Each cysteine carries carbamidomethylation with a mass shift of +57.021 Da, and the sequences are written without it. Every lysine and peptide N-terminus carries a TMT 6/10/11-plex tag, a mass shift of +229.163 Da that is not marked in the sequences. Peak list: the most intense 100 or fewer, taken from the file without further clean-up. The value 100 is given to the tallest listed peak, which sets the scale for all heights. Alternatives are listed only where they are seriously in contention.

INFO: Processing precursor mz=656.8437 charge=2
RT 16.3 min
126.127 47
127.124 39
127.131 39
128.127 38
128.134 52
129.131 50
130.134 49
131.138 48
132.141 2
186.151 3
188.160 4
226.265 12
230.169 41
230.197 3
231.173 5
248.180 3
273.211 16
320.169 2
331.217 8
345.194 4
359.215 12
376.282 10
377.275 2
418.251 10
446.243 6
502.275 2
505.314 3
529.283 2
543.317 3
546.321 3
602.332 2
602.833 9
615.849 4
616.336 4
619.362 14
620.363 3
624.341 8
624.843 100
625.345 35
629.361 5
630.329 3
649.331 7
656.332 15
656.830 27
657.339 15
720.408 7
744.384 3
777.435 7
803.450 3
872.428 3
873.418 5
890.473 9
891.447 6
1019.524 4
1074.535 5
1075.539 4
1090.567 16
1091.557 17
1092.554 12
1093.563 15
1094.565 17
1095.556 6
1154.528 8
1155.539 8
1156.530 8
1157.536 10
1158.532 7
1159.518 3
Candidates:
1. ESM[Oxidation]TNEK (confidence 99%)
Elemental formula: C48[13C]8H95N11[15N]2O20S | Monoisotopic mass: 1311.6746 Da | Precursor error: -1.3 ppm | Bonds covered: 6 of 6 | From protein: Proliferation marker protein Ki-67 (MKI67, P46013) | Precursor neutral mass: 1311.673 Da | Residues whose order the peaks leave open: none
Annotation:
  376.282 y1
  505.314 y2
  619.362 y3
  720.408 y4
  359.215 b1
  446.243 b2
  602.332 y3-17
  803.450 y5-64
  890.473 y6-64
  529.283 b3-64
  630.329 b4-64
  873.418 b6-64
  331.217 a1
  418.251 a2
  624.843 parent-64(2+)
  230.169 intact tag
  126.127 reporter ion
  127.124 reporter ion
  127.131 reporter ion
  128.127 reporter ion
  128.134 reporter ion
  129.131 reporter ion
  130.134 reporter ion
  131.138 reporter ion
  132.141 reporter ion isotope
  231.173 intact tag isotope
  620.363 y3 isotope
  625.345 parent-64(2+) isotope

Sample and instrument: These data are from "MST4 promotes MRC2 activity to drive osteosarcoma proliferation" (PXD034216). Taxon: Homo sapiens. Sample details: strain: SaOS-2; material: osteosarcoma cells; tmt mix: MST4 overexpression and empty vector control, three replicates each. Proteins were cut into peptides with trypsin. Run on Orbitrap Fusion, fragmented with HCD.